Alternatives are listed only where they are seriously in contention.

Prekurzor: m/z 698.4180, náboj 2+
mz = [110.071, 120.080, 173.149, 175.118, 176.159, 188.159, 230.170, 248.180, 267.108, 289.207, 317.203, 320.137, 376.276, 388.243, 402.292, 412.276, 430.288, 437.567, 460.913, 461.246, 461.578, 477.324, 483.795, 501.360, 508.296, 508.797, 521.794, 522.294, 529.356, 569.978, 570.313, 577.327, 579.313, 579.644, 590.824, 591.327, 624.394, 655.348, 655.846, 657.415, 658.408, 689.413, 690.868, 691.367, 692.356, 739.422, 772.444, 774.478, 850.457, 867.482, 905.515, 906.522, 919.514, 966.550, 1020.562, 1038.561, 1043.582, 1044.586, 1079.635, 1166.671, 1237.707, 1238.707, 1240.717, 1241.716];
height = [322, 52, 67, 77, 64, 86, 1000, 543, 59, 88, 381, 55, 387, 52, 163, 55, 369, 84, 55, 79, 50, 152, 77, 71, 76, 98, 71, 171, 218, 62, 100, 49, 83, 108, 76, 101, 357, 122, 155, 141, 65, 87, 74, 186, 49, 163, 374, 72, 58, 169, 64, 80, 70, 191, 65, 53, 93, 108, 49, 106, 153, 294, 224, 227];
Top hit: (tmt)-SIVQDFTK(tmt)
Confidence: firm, 99%
Alternatives: none close
Precursor error: +2.8 ppm; Explained intensity: 49%; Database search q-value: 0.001; Protein match: DNA replication licensing factor MCM5 (Mcm5, P49718); Protein positions: 693-700; Cleavage: one end was not made by the enzyme
Peak annotations:
ion	m/z
y1	376.276
y2	477.324
y3	624.394
y4	739.422
y5	867.482
y6	966.550
y7	1079.635
b1	317.203
b2	430.288
b3	529.356
b4	657.415
b5	772.444
b6	919.514
b7	1020.562
y5-NH3	850.457
b2-H2O	412.276
a1	289.207
a2	402.292
a3	501.360
prec-H2O(2+)	689.413
imm(F)	120.080
whole tag	230.170

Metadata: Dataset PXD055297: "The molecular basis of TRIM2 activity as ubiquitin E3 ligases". Species listed for the study: Homo sapiens and Mus musculus. Experimental condition: method: TMT isobaric labelling, high pH reversed-phase fractionation, nanoLC-MS/MS DDA; fraction: fraction 3. Proteolysis: trypsin. The fragmentation method was HCD.